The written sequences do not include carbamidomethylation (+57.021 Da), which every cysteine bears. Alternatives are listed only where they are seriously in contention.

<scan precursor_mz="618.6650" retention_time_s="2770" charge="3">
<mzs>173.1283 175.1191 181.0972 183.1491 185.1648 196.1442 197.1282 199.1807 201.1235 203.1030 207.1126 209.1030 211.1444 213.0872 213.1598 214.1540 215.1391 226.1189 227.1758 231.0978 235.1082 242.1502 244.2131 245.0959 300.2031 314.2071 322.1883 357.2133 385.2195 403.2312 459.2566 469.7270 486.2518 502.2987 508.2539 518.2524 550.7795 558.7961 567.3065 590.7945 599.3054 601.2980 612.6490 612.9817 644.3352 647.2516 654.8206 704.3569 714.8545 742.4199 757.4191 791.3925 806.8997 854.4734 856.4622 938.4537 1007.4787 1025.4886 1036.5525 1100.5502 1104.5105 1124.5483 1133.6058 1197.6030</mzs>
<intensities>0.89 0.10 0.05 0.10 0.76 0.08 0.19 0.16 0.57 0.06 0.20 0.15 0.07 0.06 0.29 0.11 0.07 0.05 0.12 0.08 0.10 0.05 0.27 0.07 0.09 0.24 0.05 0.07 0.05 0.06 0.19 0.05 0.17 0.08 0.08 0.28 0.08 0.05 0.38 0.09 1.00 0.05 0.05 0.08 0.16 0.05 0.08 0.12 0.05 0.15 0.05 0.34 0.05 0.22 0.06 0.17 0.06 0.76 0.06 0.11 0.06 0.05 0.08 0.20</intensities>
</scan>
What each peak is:
| m/z | ion |
|---|---|
| 742.4199 | y(6) |
| 856.4622 | y(7) +N |
| 1100.5502 | y(9) +PM(+15.99) |
| 550.7795 | y(9)^2 |
| 1197.6030 | y(10) +P |
| 599.3054 | y(10)^2 |
| 201.1235 | b(2) +SI |
| 314.2071 | b(3) +L |
| 1036.5525 | y(9)-CH4SO |
| 1133.6058 | y(10)-CH4SO |
| 567.3065 | y(10)-CH4SO^2 |
| 590.7945 | y(10)-NH3^2 |
| 654.8206 | y(11)-H2O^2 |
| 173.1283 | a(2) |
Best candidate: SILLTEPPM(+15.99)NPQQNKK (confidence 90%)
Modified residues: oxidation on M9 | Monoisotopic mass: 1852.9717 Da | Matched intensity: 37% | Bonds covered: 6 of 15 | Protein: Actin-related protein 2 (EHI_111050, C4M5I6) | Position in protein: 100-115 | Order not shown by the fragments: S1-I2, L4-E6, P8-M9, P11-K16

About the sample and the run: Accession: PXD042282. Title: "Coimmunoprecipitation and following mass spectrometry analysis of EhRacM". The sample was sourced from Entamoeba histolytica HM-1:IMSS. Sample details: strain: HM-1:IMSS; material: trophozoites; genotype: HA-EhRacM overexpression; treatment: DSP crosslinking; medium: BIS medium; extract: anti-HA co-immunoprecipitation eluate. Proteins were subjected to digestion with trypsin. Instrument of acquisition: Orbitrap Fusion Lumos.